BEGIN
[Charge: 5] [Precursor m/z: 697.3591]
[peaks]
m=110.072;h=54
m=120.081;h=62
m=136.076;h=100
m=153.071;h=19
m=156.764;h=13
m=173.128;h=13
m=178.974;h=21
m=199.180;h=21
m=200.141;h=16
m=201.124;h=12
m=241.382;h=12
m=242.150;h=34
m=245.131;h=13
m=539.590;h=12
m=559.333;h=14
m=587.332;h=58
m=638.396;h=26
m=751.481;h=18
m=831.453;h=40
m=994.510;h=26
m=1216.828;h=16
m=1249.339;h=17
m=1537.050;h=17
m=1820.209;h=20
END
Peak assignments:
Imm-H 110.072
Imm-F 120.081
Imm-Y 136.076
internal-SL-CO 173.128
internal-SL 201.124
internal-LQ 242.150
a5 559.333
b5 587.332
y6 638.396
y7 751.481
b7 831.453
b8 994.510
Peptide: RYPGIPFYLQVGNDDVHTTDDQSLIAHLLGK
Posterior probability: 60%
Next best: none found

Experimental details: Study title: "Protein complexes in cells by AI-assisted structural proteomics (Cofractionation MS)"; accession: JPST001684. Taxon: Bacillus subtilis subsp. subtilis str. 168. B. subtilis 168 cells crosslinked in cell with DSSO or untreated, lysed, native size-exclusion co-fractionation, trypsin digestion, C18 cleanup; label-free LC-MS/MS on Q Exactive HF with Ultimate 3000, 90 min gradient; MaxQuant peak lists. The sample: strain: 168. Proteins were cut into peptides with trypsin.